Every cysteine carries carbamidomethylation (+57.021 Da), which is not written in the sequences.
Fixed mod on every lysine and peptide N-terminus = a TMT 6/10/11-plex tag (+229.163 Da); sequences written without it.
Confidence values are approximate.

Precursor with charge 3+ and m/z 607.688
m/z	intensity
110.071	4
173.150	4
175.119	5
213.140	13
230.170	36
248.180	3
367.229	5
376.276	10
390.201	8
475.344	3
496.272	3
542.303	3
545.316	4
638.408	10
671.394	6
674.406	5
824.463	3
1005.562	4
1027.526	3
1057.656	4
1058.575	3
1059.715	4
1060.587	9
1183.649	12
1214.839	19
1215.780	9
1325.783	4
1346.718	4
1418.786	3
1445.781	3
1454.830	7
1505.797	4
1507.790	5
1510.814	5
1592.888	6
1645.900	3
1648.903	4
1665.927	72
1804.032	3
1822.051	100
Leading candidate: HESQKDYVK (secure, 99%)
Mods: only the fixed ones
Molecular formula: C73[13C]12H136N17[15N]3O23
Bond coverage: 5 of 8
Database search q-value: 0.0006
Organism: Homo sapiens
Annotation: 376.276 (y1+), 475.344 (y2+), 638.408 (y3+), 1325.783 (y7+), 1454.830 (y8+), 367.229 (b1+), 496.272 (b2+), 1183.649 (b6+), 1346.718 (b7+), 1445.781 (b8+), 110.071 (immonium H), 230.170 (cleaved tag)

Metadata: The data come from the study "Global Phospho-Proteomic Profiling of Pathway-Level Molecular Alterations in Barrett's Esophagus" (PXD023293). The sample originates from Homo sapiens. The sample: material: esophageal biopsy; multiplexed: Barrett's esophagus, paired adjacent normal and non-Barrett's control biopsies. Protease: trypsin. The measurements were made on Q Exactive HF-X. These are deconvoluted peaks, so an ion of higher charge, the precursor included, can appear at its 1+ m/z.